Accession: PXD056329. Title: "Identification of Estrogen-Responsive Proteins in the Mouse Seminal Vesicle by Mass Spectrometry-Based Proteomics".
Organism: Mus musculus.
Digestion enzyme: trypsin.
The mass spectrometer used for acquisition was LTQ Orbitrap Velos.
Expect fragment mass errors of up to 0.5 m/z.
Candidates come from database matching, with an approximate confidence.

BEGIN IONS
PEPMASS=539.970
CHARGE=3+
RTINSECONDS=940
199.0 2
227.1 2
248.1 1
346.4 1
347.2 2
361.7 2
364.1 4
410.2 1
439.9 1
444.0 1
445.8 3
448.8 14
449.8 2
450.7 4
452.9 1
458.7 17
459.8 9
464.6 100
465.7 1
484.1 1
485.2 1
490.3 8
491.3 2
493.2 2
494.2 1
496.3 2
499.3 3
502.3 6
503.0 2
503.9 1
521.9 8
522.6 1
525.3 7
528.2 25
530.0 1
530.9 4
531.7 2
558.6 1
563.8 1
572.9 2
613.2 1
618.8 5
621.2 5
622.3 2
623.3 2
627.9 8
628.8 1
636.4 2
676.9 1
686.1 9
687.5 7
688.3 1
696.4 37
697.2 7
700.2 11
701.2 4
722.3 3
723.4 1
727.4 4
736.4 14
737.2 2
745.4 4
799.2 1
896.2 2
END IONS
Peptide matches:
* LLHEKTPVSEHVTK (99%)
PTMs: none; Monoisotopic mass: 1616.8886 Da; Share of listed intensity explained: 60%; Bonds covered: 9 of 13; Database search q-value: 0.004; Protein match: Albumin (Alb, P07724); Residues: 486-499; Protein's organism: Mus musculus; Observed mass: 1616.888 Da; Peptide ends: one end was not made by the enzyme
Fragment ions:
199.0	a2
227.1	b2
364.1	b3
448.8	y8 2+
458.7	y12-H2O 3+
464.6	y12 3+
493.2	b4
499.3	y9 2+
621.2	b5
622.3	b5 M+1
636.4	b11 2+
686.1	b12 2+
696.4	y12 2+
700.2	y6
701.2	y6 M+1
722.3	b6
723.4	b6 M+1
736.4	b13 2+